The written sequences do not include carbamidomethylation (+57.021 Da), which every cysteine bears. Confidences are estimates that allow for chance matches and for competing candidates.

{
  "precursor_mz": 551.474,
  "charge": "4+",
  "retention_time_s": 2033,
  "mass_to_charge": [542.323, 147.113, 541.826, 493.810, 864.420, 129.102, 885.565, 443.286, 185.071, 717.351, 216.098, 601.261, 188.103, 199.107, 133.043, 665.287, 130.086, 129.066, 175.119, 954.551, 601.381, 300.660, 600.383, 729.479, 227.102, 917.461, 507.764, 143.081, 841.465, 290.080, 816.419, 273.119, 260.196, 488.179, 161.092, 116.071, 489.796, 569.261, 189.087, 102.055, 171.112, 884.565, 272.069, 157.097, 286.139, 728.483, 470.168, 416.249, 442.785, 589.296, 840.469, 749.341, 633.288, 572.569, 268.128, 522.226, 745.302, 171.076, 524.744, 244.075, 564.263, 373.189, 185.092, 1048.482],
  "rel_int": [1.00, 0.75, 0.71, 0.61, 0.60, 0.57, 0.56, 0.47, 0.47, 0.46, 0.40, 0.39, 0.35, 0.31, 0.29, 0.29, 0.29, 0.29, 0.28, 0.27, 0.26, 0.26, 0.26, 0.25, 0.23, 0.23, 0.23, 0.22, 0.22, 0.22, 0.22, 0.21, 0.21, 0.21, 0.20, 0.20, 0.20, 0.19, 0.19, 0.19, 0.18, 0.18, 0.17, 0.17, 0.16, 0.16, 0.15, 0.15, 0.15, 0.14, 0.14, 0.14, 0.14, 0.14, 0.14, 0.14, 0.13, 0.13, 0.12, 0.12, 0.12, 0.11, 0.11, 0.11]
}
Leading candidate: ECPTPECGAGTFM(ox)ANHHDR
Estimated confidence: 99%
Also possible: n/a
Molecular formula: C88H131N29O32S3 | Theoretical neutral mass: 2201.8677 Da | Intensity explained: 20% | Protein: Ubiquitin-like domain-containing protein (AXG93_1881s1230, A0A176W5N6) | Protein positions: 120-138 | Protein's organism: Marchantia polymorpha | Neutral mass: 2201.867 Da | Order taken from the database: E1-C2, P3-T4, P5-E6, G8-A9, G10-T11, F12-M13, A14-N15, H16-D18
What each peak is: 102.055 a1; 133.043 C(cam) immonium; 175.119 y1; 272.069 b2-H2O; 273.119 y2-NH3; 290.080 b2; 470.168 b4-H2O; 488.179 b4; 522.226 y8++; 564.263 y4; 569.261 y10-CH4SO++; 572.569 y15+++; 601.261 y10++; 633.288 y12-CH4SO++; 665.287 y12++; 745.302 y13++; 749.341 y6
Probably mixed in: SPTVQDVEAR, charge 2, m/z 551.28; its peaks: 185.092 b2; 286.139 b3; 589.296 y5; 717.351 y6; 816.419 y7; 917.461 y8

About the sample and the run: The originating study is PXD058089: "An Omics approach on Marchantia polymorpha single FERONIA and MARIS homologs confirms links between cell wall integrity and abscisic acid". The sample was sourced from Marchantia polymorpha. Sample details: run type: fraction series; material: thallus with rhizoids; pooled conditions: Tak-1, Tak-2, Mpfer-1, Mpmri-1; extract: strong cation exchange fractionation; fraction: SCX fraction 8. Enzyme: trypsin. Which instrument and fragmentation? Q Exactive Plus and HCD.